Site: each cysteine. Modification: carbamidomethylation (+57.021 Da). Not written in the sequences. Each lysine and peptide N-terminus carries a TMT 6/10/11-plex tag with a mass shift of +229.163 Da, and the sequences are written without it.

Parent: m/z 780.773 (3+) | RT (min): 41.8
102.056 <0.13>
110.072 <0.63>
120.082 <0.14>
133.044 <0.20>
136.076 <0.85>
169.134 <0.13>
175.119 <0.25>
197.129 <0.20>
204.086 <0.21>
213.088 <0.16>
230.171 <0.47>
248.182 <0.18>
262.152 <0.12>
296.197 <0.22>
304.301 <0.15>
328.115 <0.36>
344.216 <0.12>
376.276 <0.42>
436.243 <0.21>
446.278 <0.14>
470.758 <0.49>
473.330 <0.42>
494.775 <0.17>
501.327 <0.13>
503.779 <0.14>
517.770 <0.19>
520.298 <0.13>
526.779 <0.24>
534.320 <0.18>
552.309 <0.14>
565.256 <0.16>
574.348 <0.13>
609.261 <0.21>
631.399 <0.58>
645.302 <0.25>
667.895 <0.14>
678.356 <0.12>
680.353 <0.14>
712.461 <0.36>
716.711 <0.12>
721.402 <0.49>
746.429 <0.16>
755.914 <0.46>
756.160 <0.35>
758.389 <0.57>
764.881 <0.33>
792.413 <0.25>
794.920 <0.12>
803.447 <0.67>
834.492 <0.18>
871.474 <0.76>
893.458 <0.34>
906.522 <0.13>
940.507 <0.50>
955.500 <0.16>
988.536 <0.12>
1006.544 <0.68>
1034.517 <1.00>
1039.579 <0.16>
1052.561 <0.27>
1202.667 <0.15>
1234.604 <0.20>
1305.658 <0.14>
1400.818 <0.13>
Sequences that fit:
- NVAYDTLPVVVHGN[Deamidated]GPTK [good]
Chemical formula: C100[13C]8H172N24[15N]2O31 | Protein match: Multifunctional procollagen lysine hydroxylase and glycosyltransferase LH3 (Plod3, Q5U367) | Measured neutral mass: 2339.297 Da | Stretches of unproven order: V2-D5, P8-V9, G15-T17
Ion assignments: 376.28 y1; 631.40 y4; 746.43 y5; 803.45 y6; 940.51 y7; 470.76 y7^2+; 1039.58 y8; 520.30 y8^2+; 667.90 y11^2+; 344.22 b1; 792.41 b5; 893.46 b6; 1006.54 b7; 1202.67 b9; 1400.82 b11; 988.54 b7-H2O; 296.20 int PVV; 110.07 imm. H; 136.08 imm. Y; 230.17 intact tag

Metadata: The sample was obtained from Rattus norvegicus. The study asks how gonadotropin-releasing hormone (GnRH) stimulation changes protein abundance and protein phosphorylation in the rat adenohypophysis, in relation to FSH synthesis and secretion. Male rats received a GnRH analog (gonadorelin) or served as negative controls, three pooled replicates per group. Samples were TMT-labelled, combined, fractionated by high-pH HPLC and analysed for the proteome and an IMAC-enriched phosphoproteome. Recorded for this sample: material: adenohypophysis; multiplexed conditions: negative control and GnRH (gonadorelin) treated. The proteins had been digested by trypsin. Fragmentation by HCD; spectra measured on Q Exactive HF.